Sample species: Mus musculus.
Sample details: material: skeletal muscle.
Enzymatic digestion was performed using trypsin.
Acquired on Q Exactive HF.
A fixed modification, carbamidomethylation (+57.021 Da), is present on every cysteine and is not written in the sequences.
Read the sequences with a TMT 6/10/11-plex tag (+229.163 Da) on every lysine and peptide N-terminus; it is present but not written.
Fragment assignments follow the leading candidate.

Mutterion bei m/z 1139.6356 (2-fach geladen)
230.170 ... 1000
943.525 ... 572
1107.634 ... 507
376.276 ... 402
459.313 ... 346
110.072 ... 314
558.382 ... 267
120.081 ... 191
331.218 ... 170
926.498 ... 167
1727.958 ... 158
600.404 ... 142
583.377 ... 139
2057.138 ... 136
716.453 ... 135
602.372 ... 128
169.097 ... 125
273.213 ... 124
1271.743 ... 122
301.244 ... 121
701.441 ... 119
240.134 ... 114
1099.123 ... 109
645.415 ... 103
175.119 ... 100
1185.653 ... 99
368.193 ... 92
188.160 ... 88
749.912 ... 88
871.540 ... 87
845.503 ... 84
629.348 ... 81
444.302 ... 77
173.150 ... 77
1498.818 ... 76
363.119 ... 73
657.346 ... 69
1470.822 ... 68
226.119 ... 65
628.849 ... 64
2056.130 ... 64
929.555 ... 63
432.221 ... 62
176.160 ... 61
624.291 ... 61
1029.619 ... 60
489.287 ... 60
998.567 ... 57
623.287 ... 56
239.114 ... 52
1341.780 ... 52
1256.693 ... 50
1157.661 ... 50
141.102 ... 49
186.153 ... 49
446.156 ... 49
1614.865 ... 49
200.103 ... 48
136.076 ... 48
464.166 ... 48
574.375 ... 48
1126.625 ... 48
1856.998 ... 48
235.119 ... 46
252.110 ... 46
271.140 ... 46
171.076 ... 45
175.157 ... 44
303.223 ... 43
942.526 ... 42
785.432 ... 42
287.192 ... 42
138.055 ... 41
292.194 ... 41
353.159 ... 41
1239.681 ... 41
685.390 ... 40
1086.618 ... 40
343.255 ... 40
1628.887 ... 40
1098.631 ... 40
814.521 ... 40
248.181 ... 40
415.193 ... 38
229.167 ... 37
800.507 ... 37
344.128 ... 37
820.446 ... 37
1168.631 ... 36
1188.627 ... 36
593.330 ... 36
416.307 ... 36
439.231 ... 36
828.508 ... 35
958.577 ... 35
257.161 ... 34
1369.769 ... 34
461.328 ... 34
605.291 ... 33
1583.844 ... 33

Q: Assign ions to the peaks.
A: y1 (376.276) | b1 (331.218) | b2 (444.302) | b3 (600.404) | b6 (943.525) | b8 (1185.653) | b8++ (593.330) | b9 (1256.693) | b9++ (628.849) | b10 (1369.769) | b10++ (685.390) | b11 (1498.818) | b11++ (749.912) | b12++ (785.432) | y2-CH4SO (459.313) | y3-CH4SO (558.382) | y4-CH4SO (645.415) | y5-CH4SO (716.453) | y7-CH4SO (958.577) | y8-CH4SO (1029.619) | y10-CH4SO (1271.743) | y13-CH4SO (1614.865) | b3-NH3 (583.377) | b6-NH3 (926.498) | b8-NH3 (1168.631) | a1 (303.223) | a2 (416.307) | a8 (1157.661) | a10 (1341.780) | a11 (1470.822) | parent-CH4SO++ (1107.634) | int. PMD (344.128) | tag ion (230.170) | b9++ iso1 (629.348)

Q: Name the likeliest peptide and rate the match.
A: TIRPMDIEAIEASVM(+15.99)K
Match probability: 0.99

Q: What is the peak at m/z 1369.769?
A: mz=1369.769; ion=b10; description=the first 10 residues (TIRPMDIEAI), charge 1+

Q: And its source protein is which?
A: Pyruvate dehydrogenase E1 component subunit beta, mitochondrial (Pdhb, Q9D051), residues 270 to 285.

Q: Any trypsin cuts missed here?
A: It has none.